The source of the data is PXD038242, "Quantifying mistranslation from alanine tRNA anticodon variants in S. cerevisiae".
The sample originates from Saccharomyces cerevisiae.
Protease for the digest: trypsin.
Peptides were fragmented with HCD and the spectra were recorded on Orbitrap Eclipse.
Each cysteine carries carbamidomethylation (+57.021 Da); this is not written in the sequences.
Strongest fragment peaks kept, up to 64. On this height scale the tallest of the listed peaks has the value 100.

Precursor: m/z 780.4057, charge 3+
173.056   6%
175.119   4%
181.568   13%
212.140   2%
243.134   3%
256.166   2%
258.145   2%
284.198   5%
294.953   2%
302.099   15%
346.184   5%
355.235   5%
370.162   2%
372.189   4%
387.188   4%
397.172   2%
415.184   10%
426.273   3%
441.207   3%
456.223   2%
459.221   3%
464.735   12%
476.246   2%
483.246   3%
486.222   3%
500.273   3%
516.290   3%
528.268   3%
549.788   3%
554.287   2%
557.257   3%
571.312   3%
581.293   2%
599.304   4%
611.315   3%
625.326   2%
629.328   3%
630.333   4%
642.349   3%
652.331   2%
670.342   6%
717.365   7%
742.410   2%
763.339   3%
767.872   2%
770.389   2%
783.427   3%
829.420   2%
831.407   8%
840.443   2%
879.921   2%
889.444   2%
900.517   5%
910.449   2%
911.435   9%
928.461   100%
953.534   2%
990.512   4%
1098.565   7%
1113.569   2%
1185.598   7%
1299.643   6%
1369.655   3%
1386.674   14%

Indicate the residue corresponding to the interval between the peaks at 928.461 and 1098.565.
Delta = 170.104; match: lysine (K) with acetylation (residue mass 170.106).

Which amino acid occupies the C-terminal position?
Arginine (R)

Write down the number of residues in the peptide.
Peptide length = 21 residues.

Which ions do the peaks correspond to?
928.461 → y8
302.099 → b3
1386.674 → y12
464.735 → y8 2+
415.184 → b4
911.435 → y8-NH3
831.407 → y7
717.365 → y6
1185.598 → y10
1098.565 → y9
1299.643 → y11
670.342 → b7
173.056 → b2
284.198 → int LK(ac)
346.184 → y3
355.235 → int ALK(ac)
372.189 → int K(ac)SN
599.304 → b6
630.333 → y5
175.119 → y1
387.188 → a4
528.268 → b5
243.134 → int EL
516.290 → y4
426.273 → int AALK(ac)
549.788 → y9 2+
1369.655 → y12-NH3
783.427 → b8
571.312 → a6
459.221 → int K(ac)SNS
500.273 → a5
642.349 → a7
397.172 → b4-H2O
953.534 → b9
258.145 → int K(ac)S
456.223 → y8-NH3 2+
910.449 → y8-H2O
256.166 → int LAA
581.293 → b6-H2O
652.331 → b7-H2O

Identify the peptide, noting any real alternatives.
GDELLAALK(ac)SNSK(ac)PNSNK(ac)GNR
Match confidence: highly likely, 90%

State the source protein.
PAB1-binding protein 1 (PBP1, P53297), residues 299 to 319.

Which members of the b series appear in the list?
b2, b3, b4, b5, b6, b7, b8 and b9.

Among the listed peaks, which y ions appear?
y1, y3, y4, y5, y6, y7, y8, y9, y10, y11 and y12.